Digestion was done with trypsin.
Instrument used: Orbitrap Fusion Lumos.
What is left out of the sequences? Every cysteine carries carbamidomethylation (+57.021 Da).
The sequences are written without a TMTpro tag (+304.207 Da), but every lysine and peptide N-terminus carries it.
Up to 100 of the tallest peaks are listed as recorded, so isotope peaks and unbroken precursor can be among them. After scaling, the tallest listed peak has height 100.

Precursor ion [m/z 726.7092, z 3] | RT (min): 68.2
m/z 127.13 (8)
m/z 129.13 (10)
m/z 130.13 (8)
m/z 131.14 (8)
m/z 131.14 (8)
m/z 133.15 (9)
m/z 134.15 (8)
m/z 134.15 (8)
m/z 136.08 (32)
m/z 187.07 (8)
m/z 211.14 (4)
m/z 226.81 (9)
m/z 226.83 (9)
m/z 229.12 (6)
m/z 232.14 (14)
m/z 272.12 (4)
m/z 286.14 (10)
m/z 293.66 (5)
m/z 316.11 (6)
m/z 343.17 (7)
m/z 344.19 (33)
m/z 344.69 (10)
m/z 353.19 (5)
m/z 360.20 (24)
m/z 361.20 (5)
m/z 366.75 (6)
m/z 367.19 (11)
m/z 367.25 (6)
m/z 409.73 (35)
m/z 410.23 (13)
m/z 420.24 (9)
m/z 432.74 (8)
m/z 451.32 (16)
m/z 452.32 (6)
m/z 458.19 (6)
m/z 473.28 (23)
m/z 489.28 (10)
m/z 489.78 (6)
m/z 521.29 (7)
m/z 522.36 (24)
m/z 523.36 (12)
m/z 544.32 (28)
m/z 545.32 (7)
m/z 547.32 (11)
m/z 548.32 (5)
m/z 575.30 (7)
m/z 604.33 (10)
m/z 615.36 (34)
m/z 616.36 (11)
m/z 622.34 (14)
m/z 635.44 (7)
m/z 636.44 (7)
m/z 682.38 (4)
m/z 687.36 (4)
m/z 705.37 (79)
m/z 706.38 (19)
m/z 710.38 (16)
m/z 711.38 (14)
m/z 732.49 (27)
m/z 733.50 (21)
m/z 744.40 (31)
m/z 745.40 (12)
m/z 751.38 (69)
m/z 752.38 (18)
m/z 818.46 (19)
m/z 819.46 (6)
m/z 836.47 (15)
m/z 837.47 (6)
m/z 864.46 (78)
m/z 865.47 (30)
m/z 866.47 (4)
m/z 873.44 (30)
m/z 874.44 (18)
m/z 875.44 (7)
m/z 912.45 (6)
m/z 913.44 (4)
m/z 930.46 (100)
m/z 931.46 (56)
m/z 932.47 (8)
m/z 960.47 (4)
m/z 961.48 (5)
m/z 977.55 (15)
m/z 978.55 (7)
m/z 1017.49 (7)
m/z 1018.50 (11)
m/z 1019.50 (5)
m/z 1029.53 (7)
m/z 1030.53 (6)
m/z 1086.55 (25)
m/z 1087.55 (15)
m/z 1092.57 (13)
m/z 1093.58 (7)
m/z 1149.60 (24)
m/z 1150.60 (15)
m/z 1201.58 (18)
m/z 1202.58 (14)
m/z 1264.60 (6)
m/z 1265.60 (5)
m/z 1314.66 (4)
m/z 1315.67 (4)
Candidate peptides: {"DTTT[Formyl]IIDGVGEEAAIQGR": "90%"}
Modifications: formylation on T4 | Molecular formula: C85[13C]7H153N23[15N]2O35 | Mass error: -3.6 ppm | Bond coverage: 16 of 17 | Neutral mass: 2177.106 Da | Order not fixed by the main ion series: G17-R18
Fragment assignments: [(127.13, "reporter"), (129.13, "reporter"), (130.13, "reporter"), (131.14, "reporter"), (131.14, "reporter"), (133.15, "reporter"), (134.15, "reporter"), (134.15, "reporter"), (187.07, "internal GE"), (229.12, "internal ID"), (232.14, "y2"), (272.12, "internal DGV"), (286.14, "internal IDG"), (316.11, "internal GEE"), (343.17, "y3-NH3"), (360.20, "y3"), (361.20, "y3 iso1"), (420.24, "b1"), (473.28, "y4"), (521.29, "b2"), (544.32, "y5"), (545.32, "y5 iso1"), (604.33, "b3-H2O"), (615.36, "y6"), (616.36, "y6 iso1"), (622.34, "b3"), (705.37, "y14-H2O 2+"), (744.40, "y7"), (745.40, "y7 iso1"), (751.38, "b4"), (752.38, "b4 iso1"), (836.47, "a5"), (837.47, "a5 iso1"), (864.46, "b5"), (865.47, "b5 iso1"), (866.47, "b5 iso2"), (873.44, "y8"), (874.44, "y8 iso1"), (875.44, "y8 iso2"), (912.45, "y9-H2O"), (913.44, "y9-NH3"), (930.46, "y9"), (931.46, "y9 iso1"), (932.47, "y9 iso2"), (977.55, "b6"), (978.55, "b6 iso1"), (1029.53, "y10"), (1030.53, "y10 iso1"), (1086.55, "y11"), (1087.55, "y11 iso1"), (1092.57, "b7"), (1093.58, "b7 iso1"), (1149.60, "b8"), (1150.60, "b8 iso1"), (1201.58, "y12"), (1202.58, "y12 iso1"), (1314.66, "y13"), (1315.67, "y13 iso1")]